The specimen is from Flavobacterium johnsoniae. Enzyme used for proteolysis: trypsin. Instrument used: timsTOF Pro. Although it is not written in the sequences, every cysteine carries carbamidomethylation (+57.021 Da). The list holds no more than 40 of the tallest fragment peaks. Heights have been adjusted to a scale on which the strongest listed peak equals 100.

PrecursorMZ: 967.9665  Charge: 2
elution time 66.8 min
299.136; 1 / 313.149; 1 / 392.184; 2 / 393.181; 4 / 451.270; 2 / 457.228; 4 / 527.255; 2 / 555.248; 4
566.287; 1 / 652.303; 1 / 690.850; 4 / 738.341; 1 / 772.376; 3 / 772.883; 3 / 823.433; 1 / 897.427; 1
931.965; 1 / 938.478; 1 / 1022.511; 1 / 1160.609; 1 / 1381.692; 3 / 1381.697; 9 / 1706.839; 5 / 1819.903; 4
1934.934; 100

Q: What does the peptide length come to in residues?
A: Peptide length = 15 residues.

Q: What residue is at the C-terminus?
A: R (arginine).

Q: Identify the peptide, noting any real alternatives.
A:
  DLYYPNFAQEKDYLR, firm

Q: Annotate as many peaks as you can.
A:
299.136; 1 [n/a] / 313.149; 1 [n/a] / 392.184; 2 [b_3] / 393.181; 4 [n/a] / 451.270; 2 [y_3] / 457.228; 4 [n/a] / 527.255; 2 [a_4] / 555.248; 4 [b_4]
566.287; 1 [y_4] / 652.303; 1 [b_5] / 690.850; 4 [y_11++] / 738.341; 1 [n/a] / 772.376; 3 [y_12++] / 772.883; 3 [y_12++ iso1] / 823.433; 1 [y_6] / 897.427; 1 [n/a]
931.965; 1 [n/a] / 938.478; 1 [n/a] / 1022.511; 1 [y_8] / 1160.609; 1 [n/a] / 1381.692; 3 [n/a] / 1381.697; 9 [n/a] / 1706.839; 5 [y_13] / 1819.903; 4 [y_14]
1934.934; 100 [precursor]